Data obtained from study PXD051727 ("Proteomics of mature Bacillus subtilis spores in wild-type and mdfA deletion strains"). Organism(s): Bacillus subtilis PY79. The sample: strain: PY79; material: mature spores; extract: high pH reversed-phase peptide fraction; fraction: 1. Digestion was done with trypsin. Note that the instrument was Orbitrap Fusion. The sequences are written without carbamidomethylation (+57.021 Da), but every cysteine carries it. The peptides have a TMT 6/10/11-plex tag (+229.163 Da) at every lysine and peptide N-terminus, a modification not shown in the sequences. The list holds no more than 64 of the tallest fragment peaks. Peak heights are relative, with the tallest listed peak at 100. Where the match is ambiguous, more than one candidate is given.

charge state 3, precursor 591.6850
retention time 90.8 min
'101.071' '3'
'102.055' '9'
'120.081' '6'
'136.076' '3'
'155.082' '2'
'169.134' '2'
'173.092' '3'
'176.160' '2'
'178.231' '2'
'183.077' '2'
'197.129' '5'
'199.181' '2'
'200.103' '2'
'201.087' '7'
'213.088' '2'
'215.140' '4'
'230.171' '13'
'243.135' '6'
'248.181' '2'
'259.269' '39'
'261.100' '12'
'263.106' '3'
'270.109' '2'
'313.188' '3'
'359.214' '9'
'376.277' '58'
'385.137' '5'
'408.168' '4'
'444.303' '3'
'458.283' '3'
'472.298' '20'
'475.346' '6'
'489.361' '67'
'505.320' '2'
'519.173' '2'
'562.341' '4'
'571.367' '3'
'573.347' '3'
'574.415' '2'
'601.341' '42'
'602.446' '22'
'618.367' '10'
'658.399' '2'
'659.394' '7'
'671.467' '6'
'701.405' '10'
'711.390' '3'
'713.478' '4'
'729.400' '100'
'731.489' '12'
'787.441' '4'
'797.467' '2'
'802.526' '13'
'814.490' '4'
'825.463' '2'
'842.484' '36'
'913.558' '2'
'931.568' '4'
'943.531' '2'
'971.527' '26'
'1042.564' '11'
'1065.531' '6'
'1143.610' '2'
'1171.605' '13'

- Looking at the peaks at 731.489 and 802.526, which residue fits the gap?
  Observed difference: 71.037. Matching residue: alanine (A). Residue mass: 71.037.

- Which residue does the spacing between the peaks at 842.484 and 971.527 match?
  Gap of 129.043 observed, consistent with residue mass 129.043 for glutamate (E).

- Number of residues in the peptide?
  11 amino acid residues.

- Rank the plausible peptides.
  EIEQLEAEILK [high, 99%]

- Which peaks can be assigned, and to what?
  101.071 Imm-Q, 102.055 Imm-E, 173.092 internal EA-CO, 183.077 internal EA-H2O, 201.087 internal EA, 215.140 internal IE-CO, 230.171 cleaved tag, 243.135 internal IE, 359.214 b_1, 376.277 y_1, 444.303 a_2, 472.298 b_2, 489.361 y_2, 573.347 a_3, 601.341 b_3, 602.446 y_3, 701.405 a_4, 711.390 b_4-H2O, 713.478 y_4-H2O, 729.400 b_4, 731.489 y_4, 802.526 y_5, 814.490 a_5, 825.463 b_5-NH3, 842.484 b_5, 913.558 y_6-H2O, 931.568 y_6, 943.531 a_6, 971.527 b_6, 1042.564 b_7, 1143.610 a_8, 1171.605 b_8
Probably co-isolated: DLLSEYDFPGDDVPVVK (4+), giving 458.283 b_2, 475.346 y_2, 571.367 b_3, 574.415 y_3, 658.399 b_4, 671.467 y_4, 787.441 b_5, 1065.531 b_7